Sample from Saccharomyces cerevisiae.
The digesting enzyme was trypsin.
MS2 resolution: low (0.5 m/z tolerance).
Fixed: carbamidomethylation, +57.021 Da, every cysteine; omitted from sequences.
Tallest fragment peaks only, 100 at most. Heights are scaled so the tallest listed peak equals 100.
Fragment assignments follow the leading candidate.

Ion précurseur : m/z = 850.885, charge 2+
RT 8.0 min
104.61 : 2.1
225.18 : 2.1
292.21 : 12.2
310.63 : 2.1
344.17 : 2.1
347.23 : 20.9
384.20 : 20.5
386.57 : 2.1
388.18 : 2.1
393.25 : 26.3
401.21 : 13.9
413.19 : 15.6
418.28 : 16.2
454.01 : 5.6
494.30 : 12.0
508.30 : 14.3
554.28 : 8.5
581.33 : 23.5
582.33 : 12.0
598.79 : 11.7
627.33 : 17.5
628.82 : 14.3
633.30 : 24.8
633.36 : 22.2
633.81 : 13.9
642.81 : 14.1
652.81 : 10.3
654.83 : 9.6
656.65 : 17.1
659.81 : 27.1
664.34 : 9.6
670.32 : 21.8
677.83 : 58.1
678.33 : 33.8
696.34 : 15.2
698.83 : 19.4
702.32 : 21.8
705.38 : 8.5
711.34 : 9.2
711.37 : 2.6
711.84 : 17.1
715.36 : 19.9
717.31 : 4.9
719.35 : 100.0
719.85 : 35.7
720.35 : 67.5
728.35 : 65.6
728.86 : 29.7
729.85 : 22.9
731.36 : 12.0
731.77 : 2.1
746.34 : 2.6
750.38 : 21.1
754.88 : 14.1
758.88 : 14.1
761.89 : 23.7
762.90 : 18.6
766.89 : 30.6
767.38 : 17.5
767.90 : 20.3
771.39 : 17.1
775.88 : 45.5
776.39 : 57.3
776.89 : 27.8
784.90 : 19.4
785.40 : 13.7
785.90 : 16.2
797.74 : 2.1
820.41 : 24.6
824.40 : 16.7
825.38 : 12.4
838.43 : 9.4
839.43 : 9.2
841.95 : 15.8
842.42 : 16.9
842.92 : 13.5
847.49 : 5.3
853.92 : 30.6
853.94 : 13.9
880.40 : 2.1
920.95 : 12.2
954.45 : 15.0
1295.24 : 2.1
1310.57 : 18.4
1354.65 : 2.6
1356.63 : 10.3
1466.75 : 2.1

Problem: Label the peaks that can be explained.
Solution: y3 at 347.23, y4 at 418.28, y6 at 633.30, b2 at 292.21, b3 at 393.25, b4 at 494.30, b5 at 581.33, b7 at 838.43, b10++ at 598.79, b12 at 1354.65, b12++ at 677.83, b13++ at 728.35, b14++ at 784.90, y4-NH3 at 401.21, y7-NH3 at 731.36, b7-H2O at 820.41, precursor-H2O++ at 841.95, b5 M+1 at 582.33

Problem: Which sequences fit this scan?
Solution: KYTTSEQDDQSATIN - almost certain, 99%

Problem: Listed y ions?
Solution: y3, y4 and y6.

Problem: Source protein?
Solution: General negative regulator of transcription subunit 1 (CDC39, P25655), residues 2084 to 2098.

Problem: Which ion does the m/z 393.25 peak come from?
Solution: m/z 393.25 corresponds to b3, i.e. the first 3 residues (KYT), charge 1+.